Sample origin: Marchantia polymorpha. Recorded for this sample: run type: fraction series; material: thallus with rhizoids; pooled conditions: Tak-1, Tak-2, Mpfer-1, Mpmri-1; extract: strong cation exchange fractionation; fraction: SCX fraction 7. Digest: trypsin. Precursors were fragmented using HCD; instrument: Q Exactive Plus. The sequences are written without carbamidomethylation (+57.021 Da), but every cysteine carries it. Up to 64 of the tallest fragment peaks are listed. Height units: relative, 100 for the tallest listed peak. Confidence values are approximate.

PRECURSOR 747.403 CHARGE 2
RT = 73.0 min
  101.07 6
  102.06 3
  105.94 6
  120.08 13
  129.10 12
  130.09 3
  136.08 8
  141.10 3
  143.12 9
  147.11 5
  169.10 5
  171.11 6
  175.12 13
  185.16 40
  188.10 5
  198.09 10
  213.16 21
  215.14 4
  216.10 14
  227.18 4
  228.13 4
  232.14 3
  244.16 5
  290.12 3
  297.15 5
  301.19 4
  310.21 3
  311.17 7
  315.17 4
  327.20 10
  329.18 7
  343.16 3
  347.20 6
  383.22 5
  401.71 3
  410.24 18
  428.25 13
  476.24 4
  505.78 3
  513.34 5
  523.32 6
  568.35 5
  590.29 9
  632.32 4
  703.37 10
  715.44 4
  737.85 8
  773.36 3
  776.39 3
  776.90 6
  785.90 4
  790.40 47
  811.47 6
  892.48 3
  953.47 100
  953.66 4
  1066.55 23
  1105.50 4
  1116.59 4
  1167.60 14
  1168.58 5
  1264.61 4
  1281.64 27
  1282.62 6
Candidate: LVNTLYSLNEATR
Chance of being right: 0.99
PTMs: none
Theoretical neutral mass: 1492.7886 Da
Matched intensity: 72%
Observed mass: 1492.791 Da
Order taken from the database: L1-V2, A11-T12
Peak identities: 102.06: imm. E; 136.08: imm. Y; 175.12: y1; 185.16: a2; 188.10: int(NT-CO); 198.09: int(NT-H2O); 213.16: b2; 215.14: int(TL); 216.10: int(NT); 228.13: int(LN); 297.15: int(VNT-H2O); 311.17: int(NTL-H2O); 315.17: int(VNT); 327.20: b3; 329.18: int(NTL); 347.20: y3; 410.24: b4-H2O; 428.25: b4; 476.24: y4; 523.32: b5-H2O; 590.29: y5; 632.32: y11-H2O(2+); 703.37: y6; 790.40: y7; 953.47: y8; 1066.55: y9; 1167.60: y10; 1264.61: y11-NH3; 1281.64: y11